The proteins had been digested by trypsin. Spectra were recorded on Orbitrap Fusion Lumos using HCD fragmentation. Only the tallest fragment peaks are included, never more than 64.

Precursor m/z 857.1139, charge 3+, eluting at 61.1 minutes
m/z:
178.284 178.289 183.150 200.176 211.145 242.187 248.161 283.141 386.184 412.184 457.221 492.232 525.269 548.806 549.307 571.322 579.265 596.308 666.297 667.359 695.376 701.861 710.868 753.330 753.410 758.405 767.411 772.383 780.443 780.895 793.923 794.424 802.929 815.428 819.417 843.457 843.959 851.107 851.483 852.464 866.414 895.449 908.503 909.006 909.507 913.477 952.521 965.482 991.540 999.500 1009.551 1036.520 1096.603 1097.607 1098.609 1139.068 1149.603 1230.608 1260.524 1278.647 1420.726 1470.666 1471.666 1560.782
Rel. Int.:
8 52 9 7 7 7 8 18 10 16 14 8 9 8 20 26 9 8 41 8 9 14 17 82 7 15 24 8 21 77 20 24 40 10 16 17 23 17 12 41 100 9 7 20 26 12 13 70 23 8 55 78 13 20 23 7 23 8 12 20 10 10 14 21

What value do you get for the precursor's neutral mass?
2568.320 Da, found by subtracting 1.00728 from the m/z and multiplying the difference by 3.

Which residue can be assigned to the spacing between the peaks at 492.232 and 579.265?
A residue mass of 87.032, that of serine (S), matches the observed gap of 87.033.

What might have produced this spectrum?
TFHAPLIAGTPGQELAVISSSDETK
P(correct): 99%
Could also be: n/a

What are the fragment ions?
248.16 y2 | 492.23 y4 | 579.27 y5 | 666.30 y6 | 753.33 y7 | 866.41 y8 | 965.48 y9 | 1036.52 y10 | 1149.60 y11 | 1278.65 y12 | 1560.78 y15 | 780.90 y15(2+) | 895.45 y18(2+) | 386.18 b3 | 457.22 b4 | 667.36 b6 | 780.44 b7 | 851.48 b8 | 908.50 b9 | 1009.55 b10 | 1420.73 b14 | 710.87 b14(2+) | 767.41 b15(2+) | 802.93 b16(2+) | 852.46 b17(2+) | 909.01 b18(2+) | 952.52 b19(2+) | 772.38 y15-17(2+) | 991.54 b10-18 | 701.86 b14-18(2+) | 758.41 b15-18(2+) | 793.92 b16-18(2+) | 843.46 b17-18(2+) | 851.11 precursor-18(3+) | 183.15 int(PL-28) | 211.15 int(PL) | 283.14 int(PGQ) | 412.18 int(PGQE) | 525.27 int(PGQEL) | 596.31 int(PGQELA) | 794.42 b16-18(2+) 13C | 843.96 b17-18(2+) 13C | 909.51 b18(2+) 13C

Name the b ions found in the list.
b3, b4, b6, b7, b8, b9, b10, b14, b15, b16, b17, b18 and b19.

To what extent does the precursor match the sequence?
Calculated m/z: 857.1097; error: +4.9 ppm.